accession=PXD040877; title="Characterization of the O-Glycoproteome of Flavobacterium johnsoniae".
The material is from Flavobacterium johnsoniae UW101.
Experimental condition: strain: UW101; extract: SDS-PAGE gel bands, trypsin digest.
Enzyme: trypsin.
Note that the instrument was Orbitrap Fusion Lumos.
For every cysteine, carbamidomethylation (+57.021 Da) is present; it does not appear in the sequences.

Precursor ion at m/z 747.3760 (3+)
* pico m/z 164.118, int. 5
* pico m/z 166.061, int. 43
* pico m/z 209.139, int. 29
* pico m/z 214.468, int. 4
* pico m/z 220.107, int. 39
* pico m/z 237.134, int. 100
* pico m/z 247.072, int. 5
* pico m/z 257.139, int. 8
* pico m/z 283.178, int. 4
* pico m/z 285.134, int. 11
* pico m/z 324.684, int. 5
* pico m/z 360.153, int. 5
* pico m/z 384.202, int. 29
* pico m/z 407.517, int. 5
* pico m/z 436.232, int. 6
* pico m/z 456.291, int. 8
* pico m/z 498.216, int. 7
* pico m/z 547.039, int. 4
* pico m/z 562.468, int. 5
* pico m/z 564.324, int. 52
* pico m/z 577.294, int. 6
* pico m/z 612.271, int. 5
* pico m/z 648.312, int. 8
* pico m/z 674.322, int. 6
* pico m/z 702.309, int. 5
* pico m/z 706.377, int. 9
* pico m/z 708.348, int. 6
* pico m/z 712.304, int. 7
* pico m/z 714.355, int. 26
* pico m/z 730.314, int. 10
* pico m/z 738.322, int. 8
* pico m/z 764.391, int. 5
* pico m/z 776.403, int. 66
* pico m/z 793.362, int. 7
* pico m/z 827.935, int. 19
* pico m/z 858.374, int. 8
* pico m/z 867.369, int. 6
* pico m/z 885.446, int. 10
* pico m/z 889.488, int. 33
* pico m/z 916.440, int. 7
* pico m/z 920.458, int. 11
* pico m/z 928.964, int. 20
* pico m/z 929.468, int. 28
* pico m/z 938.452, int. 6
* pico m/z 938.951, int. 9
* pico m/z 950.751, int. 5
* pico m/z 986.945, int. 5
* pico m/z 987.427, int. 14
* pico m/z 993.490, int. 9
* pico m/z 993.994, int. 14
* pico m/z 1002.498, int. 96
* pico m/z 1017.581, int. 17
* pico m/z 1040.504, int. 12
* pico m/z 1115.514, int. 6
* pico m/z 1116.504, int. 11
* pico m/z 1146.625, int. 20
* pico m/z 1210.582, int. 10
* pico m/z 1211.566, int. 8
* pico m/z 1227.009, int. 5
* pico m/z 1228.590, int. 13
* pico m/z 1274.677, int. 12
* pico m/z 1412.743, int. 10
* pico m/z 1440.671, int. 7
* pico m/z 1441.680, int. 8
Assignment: VHFSDGSVHQEKLPDNRFK
Est. probability: 0.99
PTMs: none; Formula: C99H150N30O30; Theoretical neutral mass: 2239.1134 Da; Error: -3.2 ppm; Explained intensity: 65%; Species: Flavobacterium johnsoniae; Observed mass: 2239.106 Da; Order taken from the database: G6-S7, P14-D15, N16-K19
Fragment assignments:
209.139  a2
237.134  b2
257.139  int(HF-CO)
285.134  int(HF)
384.202  b3
564.324  y4
612.271  b11++
706.377  y11++
712.304  b7-H2O
714.355  y18+++
730.314  b7
776.403  y6
827.935  y14++
885.446  y15++
889.488  y7
920.458  y16-NH3++
928.964  y16++
929.468  y16++ 13C
993.490  y17-H2O++
993.994  y17-NH3++
1002.498  y17++
1017.581  y8
1146.625  y9
1274.677  y10